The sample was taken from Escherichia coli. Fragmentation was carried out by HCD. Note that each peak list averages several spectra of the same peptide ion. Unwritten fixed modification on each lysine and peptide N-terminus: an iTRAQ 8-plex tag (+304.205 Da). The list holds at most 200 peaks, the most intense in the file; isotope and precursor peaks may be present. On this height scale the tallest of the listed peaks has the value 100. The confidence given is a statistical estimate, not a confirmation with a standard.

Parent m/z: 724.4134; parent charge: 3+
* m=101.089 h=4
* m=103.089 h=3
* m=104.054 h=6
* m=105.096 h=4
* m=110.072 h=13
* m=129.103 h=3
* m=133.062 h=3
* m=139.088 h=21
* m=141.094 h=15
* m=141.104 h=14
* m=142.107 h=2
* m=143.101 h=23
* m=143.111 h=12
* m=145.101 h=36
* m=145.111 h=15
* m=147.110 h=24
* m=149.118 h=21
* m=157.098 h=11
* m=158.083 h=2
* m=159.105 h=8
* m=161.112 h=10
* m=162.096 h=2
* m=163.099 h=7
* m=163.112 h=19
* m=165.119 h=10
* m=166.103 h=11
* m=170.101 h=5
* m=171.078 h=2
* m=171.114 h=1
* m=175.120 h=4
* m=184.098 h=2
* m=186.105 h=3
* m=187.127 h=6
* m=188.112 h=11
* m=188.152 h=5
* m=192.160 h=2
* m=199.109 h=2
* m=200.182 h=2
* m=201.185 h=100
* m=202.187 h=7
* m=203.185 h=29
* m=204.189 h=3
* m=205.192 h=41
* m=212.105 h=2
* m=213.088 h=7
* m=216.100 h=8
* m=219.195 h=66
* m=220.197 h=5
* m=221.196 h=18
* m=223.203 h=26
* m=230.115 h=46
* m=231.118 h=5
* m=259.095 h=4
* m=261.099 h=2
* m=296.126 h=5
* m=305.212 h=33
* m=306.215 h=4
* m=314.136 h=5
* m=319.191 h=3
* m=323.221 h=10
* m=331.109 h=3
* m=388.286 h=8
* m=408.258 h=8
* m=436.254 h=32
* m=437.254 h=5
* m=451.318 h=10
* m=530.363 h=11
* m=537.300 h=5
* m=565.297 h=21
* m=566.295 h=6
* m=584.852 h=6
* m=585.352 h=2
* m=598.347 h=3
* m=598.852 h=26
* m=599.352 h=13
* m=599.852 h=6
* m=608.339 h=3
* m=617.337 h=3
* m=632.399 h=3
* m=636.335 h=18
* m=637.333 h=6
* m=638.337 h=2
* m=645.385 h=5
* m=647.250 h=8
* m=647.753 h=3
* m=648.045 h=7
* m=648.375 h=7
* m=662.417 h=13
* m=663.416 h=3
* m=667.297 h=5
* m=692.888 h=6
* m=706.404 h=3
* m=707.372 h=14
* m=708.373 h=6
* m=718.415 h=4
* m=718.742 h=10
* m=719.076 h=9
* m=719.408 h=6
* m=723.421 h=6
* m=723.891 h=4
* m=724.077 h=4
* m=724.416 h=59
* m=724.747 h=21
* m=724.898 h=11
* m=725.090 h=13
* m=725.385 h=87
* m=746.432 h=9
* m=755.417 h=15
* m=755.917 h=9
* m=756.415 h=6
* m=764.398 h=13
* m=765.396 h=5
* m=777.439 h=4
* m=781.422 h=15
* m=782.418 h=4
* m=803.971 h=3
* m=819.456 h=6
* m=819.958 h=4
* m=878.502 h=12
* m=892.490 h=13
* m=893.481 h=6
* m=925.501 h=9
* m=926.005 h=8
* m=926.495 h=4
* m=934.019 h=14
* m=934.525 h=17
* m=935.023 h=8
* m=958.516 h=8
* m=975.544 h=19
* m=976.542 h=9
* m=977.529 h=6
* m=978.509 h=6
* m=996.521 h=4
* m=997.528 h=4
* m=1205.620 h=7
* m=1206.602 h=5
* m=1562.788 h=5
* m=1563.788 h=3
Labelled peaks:
y1 133.062
y2 230.115
y3 662.417
y4 777.439
y5 878.502
y6 975.544
y10++ 803.971
b1 436.254
b2 565.297
b3 636.335
b4 707.372
b5 764.398
b6++ 598.852
b9++ 755.417
y2-H2O 212.105
y2-NH3 213.088
y3-NH3 645.385
y6-NH3 958.516
a1 408.258
a2 537.300
a3 608.339
precursor-H2O+++ 718.415
precursor-NH3+++ 718.742
precursor+++ 724.416
PTD-H2O internal 296.126
PTD internal 314.136
AAGK internal 632.399
KPTD internal 746.432
imm M 104.054
whole tag 305.212
y2 iso1 231.118
whole tag iso1 306.215
b1 iso1 437.254
b2 iso1 566.295
b6++ iso1 599.352
b6++ iso2 599.852
b3 iso1 637.333
b3 iso2 638.337
y3 iso1 663.416
b4 iso1 708.373
precursor-NH3+++ iso1 719.076
precursor-NH3+++ iso2 719.408
precursor+++ iso1 724.747
precursor+++ iso2 725.090
b9++ iso1 755.917
b9++ iso2 756.415
b5 iso1 765.396
y6 iso1 976.542
y6 iso2 977.529
Call: MEAAGKPTDKPN (99%)
Modifications: only the fixed ones
Calculated monoisotopic mass: 2170.2184 Da
Intensity explained: 36%
Bond coverage: 11 of 11